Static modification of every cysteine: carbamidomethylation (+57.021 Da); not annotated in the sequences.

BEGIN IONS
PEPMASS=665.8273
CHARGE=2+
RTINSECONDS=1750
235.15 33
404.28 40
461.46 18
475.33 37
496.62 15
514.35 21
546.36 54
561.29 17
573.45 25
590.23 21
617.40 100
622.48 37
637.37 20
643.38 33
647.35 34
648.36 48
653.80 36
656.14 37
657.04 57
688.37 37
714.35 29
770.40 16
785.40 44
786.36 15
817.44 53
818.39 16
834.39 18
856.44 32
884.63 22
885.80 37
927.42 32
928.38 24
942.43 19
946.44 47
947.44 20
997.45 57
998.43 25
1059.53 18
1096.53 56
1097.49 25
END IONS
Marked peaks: y4 404.28; y5 475.33; y6 546.36; y7 617.40; y8 688.37; y9 817.44; y10 946.44; y11 1059.53; b5 514.35; b6 643.38; b7 714.35; b8 785.40; b9 856.44; b10 927.42; precursor-H2O 2+ 657.04; b8 isotope 786.36; y9 isotope 818.39; b10 isotope 928.38; y10 isotope 947.44
Candidate: AAELEEAAAADAAK
Est. probability: 99%
Mods: none
Molecular formula: C55H91N15O23
Theoretical neutral mass: 1329.6412 Da
Precursor error: -0.9 ppm
Matched intensity: 53%
Bond coverage: 8 of 13
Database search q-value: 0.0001
Taxon: Chlamydomonas reinhardtii
Observed mass: 1329.640 Da

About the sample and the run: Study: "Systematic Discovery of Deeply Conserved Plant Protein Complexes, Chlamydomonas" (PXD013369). Material from Chlamydomonas reinhardtii was analysed. Recorded for this sample: run type: fraction series; material: whole cells; fraction: 50. Digestion of the proteins employed trypsin. The spectra were recorded with CID fragmentation. MS2 resolution: low (0.5 m/z tolerance).